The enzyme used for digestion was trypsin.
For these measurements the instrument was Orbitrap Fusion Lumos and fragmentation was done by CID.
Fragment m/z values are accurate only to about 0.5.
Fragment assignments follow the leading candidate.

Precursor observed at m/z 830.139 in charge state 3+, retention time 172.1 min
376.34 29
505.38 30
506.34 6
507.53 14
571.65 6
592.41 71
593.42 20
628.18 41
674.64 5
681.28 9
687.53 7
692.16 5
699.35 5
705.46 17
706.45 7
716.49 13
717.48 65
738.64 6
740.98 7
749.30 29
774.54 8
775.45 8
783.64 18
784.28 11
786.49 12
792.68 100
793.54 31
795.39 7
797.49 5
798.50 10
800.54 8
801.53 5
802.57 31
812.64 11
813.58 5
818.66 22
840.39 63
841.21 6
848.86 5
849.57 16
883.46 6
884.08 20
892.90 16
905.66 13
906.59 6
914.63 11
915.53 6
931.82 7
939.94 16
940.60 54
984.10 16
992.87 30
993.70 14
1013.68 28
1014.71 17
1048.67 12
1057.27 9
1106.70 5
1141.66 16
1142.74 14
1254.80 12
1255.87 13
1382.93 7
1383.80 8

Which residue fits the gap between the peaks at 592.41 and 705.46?
Peak-to-peak difference 113.05; matches leucine or isoleucine (L/I), residue mass 113.08.

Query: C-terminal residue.
Lysine, K.

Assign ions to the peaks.
376.34 -> y1+ +K(tmt), 505.38 -> y2+ +E, 592.41 -> y3+ +S, 705.46 -> y4+ +L, 905.66 -> y6+ +IS, 1106.70 -> y8+ +NS, 674.64 -> y10++ +LQ, 738.64 -> y11++ +Q, 800.54 -> b5+, 914.63 -> b6+ +N, 1013.68 -> b7+ +V, 507.53 -> b7++, 1141.66 -> b8+ +Q, 1254.80 -> b9+ +L, 628.18 -> b9++, 1382.93 -> b10+ +Q, 692.16 -> b10++, 749.30 -> b11++ +N, 792.68 -> b12++ +S, 992.87 -> b16++, 774.54 -> y5-H2O+, 775.45 -> y5-NH3+, 883.46 -> b14-H2O++, 892.90 -> b14++ or y14-H2O++, 1057.27 -> b17++ or y17-H2O++, 506.34 -> y2+ isotope, 593.42 -> y3+ isotope, 706.45 -> y4+ isotope, 801.53 -> b5+ isotope, 906.59 -> y6+ isotope, 915.53 -> b6+ isotope, 1014.71 -> b7+ isotope, 1142.74 -> b8+ isotope

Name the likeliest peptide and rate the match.
(tmt)-QLTDLNVQLQNSISLSEK(tmt)
Estimated probability: 0.99
Runners-up: -

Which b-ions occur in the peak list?
b5, b6, b7, b8, b9, b10, b11, b12 and b16.

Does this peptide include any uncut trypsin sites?
None present.

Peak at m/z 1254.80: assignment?
m/z 1254.80 is labelled b9+, which refers to the first 9 residues (QLTDLNVQL), charge 1+.

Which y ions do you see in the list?
y1, y2, y3, y4, y6, y8, y10 and y11.